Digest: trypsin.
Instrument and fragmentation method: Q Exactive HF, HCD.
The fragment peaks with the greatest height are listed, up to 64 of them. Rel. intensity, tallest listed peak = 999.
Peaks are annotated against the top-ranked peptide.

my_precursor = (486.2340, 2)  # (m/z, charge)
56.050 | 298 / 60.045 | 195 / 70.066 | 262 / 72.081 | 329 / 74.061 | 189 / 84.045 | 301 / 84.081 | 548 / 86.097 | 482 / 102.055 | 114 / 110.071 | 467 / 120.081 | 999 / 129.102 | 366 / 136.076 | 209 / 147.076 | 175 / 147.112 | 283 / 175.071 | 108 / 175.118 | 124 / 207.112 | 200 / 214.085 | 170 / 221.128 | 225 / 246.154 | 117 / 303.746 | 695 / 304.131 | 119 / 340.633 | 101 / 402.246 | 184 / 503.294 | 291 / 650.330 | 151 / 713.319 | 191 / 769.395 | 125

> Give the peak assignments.
175.118 y1 +R
246.154 y2 +A
402.246 y4 +GV
503.294 y5 +T
650.330 y6 +M[+15.9949]
175.071 b2 +SS
304.131 b3-H2O
60.045 a1
147.076 a2
72.081 V immonium
74.061 T immonium
120.081 F immonium

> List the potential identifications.
1. SSFM[+15.9949]TGVAR [99%]